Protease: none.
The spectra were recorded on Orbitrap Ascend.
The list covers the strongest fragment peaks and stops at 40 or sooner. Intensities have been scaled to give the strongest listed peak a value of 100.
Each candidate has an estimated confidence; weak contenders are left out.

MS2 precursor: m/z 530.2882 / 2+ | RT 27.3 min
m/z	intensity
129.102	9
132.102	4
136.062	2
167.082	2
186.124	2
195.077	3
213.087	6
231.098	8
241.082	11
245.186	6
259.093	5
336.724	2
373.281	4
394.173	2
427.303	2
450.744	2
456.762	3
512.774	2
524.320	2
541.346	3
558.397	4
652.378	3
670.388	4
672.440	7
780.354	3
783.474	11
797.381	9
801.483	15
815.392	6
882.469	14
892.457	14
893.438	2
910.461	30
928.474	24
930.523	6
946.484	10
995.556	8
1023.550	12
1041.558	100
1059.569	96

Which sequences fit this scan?
EEENGKKLI
Probability correct: 99%

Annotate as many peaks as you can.
prec: 1059.569
b8-H2O: 910.461
b8: 928.474
y7: 801.483
y7-H2O: 783.474
b2-H2O: 241.082
b7-H2O: 797.381
a2: 231.098
y6: 672.440
y8: 930.523
b7: 815.392
y2: 245.186
b2: 259.093
y3: 373.281
y5: 558.397
y1: 132.102
y8-H2O^2+: 456.762
internal-GKKL: 427.303
y6^2+: 336.724

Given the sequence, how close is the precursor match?
Computed m/z 530.2877, giving +1.0 ppm error.

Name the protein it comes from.
Pyridoxal-dependent decarboxylase domain-containing protein 1 (PDXDC1, Q6P996), residues 35 to 43; the same sequence is also encoded elsewhere (other genes: 1).

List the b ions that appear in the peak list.
b2, b7 and b8.